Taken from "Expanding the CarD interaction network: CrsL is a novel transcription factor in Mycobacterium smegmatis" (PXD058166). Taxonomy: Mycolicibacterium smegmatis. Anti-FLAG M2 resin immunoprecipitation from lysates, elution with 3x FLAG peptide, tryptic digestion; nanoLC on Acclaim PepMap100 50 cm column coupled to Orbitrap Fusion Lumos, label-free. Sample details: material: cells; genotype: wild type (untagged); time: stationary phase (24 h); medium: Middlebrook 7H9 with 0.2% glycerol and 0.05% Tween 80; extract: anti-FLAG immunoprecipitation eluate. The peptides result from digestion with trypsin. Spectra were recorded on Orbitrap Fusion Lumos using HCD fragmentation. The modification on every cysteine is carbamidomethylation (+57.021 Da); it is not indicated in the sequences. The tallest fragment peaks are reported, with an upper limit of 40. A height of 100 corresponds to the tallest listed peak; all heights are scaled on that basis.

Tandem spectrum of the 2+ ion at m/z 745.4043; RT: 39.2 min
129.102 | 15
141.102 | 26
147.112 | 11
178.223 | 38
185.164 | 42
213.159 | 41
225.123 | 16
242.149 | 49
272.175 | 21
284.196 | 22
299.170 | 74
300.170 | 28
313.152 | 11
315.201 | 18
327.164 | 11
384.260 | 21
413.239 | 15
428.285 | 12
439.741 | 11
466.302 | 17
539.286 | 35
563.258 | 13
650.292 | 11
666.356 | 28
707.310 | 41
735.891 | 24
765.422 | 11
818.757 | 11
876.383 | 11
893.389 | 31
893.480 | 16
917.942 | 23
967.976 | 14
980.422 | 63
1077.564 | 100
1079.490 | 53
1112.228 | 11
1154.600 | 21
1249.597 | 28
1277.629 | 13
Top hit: LVAEPSGAVSLAGYR
Confidence in the match: 90%
Mods: none
Monoisotopic mass: 1488.7936 Da
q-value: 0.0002
Neutral mass: 1488.794 Da
Order not fixed by the main ion series: L1-V2, P5-S6, G7-A8, S10-R15
Labelled peaks:
m/z 185.164: a2
m/z 213.159: b2
m/z 284.196: b3
m/z 313.152: int. PSGA
m/z 413.239: b4
m/z 539.286: y11++
m/z 666.356: y6
m/z 765.422: y7
m/z 893.480: y9
m/z 1077.564: y11
Looks chimeric with: LQGIVSWGSGCAQK/2 at m/z 745.87, with y1 147.112, b2 242.149, b3 299.170, y5 563.258, y6 650.292, y7 707.310, y8 893.389, y9 980.422, y10 1079.490, y12 1249.597